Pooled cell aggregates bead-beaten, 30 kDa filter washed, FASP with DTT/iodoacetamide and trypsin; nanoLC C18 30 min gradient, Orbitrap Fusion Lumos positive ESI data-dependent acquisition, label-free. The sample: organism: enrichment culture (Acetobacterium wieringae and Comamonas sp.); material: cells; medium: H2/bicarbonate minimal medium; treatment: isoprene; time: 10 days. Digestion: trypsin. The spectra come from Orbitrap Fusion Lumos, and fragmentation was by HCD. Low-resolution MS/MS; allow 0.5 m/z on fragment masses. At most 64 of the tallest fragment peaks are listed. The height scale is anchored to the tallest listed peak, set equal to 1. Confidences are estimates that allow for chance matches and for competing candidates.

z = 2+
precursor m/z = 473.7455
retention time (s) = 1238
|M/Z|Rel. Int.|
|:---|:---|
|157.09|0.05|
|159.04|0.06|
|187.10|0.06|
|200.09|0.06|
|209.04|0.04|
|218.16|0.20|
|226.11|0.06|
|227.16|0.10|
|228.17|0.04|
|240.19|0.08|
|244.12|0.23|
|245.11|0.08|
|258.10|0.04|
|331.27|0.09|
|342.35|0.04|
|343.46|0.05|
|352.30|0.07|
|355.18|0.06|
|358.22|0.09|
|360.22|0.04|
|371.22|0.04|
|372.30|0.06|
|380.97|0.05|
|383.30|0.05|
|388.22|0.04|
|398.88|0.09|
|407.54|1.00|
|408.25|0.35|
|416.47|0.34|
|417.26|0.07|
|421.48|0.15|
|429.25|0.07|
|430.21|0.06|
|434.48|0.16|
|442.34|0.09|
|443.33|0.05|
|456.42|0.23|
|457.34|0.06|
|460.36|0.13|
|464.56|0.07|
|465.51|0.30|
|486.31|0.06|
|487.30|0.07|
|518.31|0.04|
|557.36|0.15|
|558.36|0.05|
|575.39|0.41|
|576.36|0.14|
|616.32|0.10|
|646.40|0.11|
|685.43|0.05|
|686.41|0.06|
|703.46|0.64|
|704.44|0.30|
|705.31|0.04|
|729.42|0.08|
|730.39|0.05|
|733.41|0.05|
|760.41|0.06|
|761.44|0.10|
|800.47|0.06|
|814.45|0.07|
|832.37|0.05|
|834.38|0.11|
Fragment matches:
| m/z | ion |
|---|---|
| 218.16 | y2 |
| 226.11 | b2-H2O |
| 227.16 | b2-NH3 |
| 244.12 | b2 |
| 331.27 | y3 |
| 352.30 | y6++ |
| 355.18 | b3-NH3 |
| 372.30 | b3 |
| 416.47 | y7++ |
| 442.34 | y4-H2O |
| 460.36 | y4 |
| 487.30 | b4 |
| 557.36 | y5-H2O |
| 575.39 | y5 |
| 576.36 | y5 isotope |
| 616.32 | b5 |
| 685.43 | y6-H2O |
| 686.41 | y6-NH3 |
| 703.46 | y6 |
| 704.44 | y6 isotope |
| 729.42 | b6 |
| 730.39 | b6 isotope |
| 800.47 | b7 |
| 814.45 | y7-NH3 |
Candidate sequences: {"DQKDELAK": 0.99}
Mods: none
Elemental formula: C39H67N11O16
Precursor mass error: -0.3 ppm
Bonds covered: 7 of 7
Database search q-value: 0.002
Neutral mass: 945.476 Da
Residues whose order the peaks leave open: none